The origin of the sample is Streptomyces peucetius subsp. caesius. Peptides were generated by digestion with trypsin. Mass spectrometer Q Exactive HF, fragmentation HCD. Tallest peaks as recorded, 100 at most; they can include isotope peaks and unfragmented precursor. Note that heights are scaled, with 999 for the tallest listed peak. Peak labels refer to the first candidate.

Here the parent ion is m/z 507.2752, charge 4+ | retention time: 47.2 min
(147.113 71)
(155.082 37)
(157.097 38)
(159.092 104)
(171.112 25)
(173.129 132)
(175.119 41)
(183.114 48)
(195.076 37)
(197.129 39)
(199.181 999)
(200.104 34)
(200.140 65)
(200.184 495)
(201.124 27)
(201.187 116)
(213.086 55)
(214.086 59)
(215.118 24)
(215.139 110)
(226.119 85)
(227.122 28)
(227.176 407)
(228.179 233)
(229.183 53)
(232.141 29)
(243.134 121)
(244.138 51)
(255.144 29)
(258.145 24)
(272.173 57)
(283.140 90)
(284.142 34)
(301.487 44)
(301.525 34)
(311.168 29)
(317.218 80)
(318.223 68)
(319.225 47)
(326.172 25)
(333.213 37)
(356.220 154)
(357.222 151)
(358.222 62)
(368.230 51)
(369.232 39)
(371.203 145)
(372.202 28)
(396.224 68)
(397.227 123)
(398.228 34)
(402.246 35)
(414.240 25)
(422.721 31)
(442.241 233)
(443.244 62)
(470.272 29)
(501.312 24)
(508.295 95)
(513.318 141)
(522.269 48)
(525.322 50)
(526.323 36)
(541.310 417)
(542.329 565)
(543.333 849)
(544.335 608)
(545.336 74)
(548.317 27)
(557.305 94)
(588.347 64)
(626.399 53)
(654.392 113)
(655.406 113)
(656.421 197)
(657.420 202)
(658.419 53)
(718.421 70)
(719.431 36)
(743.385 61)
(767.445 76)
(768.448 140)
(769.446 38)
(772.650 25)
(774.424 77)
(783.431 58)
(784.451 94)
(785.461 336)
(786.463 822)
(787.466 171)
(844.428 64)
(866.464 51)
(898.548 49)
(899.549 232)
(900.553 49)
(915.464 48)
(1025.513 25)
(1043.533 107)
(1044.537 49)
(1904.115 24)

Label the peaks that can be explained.
147.113 (y1), 159.092 (Imm-W), 333.213 (y3), 371.203 (b3), 422.721 (y7²⁺), 442.241 (b4), 443.244 (b4 iso1), 470.272 (y4), 513.318 (a5), 522.269 (y10²⁺), 541.310 (b5), 557.305 (y5), 626.399 (a6), 654.392 (b6), 743.385 (y6), 783.431 (b7), 844.428 (y7), 866.464 (b8-H2O), 915.464 (y8), 1025.513 (y10-H2O), 1043.533 (y10), 1044.537 (y10 iso1)

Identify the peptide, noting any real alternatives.
RVDAVIETVGAATWSHSVK
Match probability: 99%
Could also be: none found
Likely co-fragmented peptide: LLEIPQGLK (2+), giving 227.176 (b2), 317.218 (y3), 356.220 (b3), 542.329 (y5), 784.451 (y7)